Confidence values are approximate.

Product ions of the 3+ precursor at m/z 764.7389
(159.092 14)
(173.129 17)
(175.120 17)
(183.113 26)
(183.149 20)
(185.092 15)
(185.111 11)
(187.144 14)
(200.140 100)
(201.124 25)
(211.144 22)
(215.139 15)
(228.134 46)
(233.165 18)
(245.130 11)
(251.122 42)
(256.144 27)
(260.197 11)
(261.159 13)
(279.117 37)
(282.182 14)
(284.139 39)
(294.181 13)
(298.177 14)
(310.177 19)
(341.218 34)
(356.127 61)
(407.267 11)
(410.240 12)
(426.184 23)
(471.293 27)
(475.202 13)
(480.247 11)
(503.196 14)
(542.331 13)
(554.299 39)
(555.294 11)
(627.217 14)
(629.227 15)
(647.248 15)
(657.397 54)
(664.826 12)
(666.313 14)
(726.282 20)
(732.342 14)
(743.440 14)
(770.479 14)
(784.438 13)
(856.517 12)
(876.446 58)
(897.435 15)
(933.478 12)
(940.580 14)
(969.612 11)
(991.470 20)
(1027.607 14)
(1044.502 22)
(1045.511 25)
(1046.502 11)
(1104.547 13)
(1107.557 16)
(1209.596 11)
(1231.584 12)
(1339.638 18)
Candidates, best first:
  NLLSPLTTIMTHSISEPFYK | highly likely
Elemental formula: C105H166N24O31S
Precursor mass error: +3.4 ppm
Cleavages seen: 6 of 19
Protein match: Cullin-associated NEDD8-dissociated protein 1 (cand-1, G5ED41)
Protein's organism: Caenorhabditis elegans
Neutral mass: 2291.195 Da
Order taken from the database: N1-L2, S4-I9, M10-T11, H12-E16, P17-F18, Y19-K20
Fragment ions: 200.14 = a(2); 228.13 = b(2); 298.18 = int. LSP; 310.18 = y(2); 341.22 = b(3); 410.24 = b(4)-H2O; 554.30 = y(4); 666.31 = y(5)-NH3; 1107.56 = y(9); 1339.64 = y(11)

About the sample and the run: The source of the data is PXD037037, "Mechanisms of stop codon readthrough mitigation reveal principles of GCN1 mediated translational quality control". Species in the dataset: Caenorhabditis elegans and Homo sapiens. Enzyme: trypsin. Precursors were fragmented using HCD; instrument: Q Exactive HF.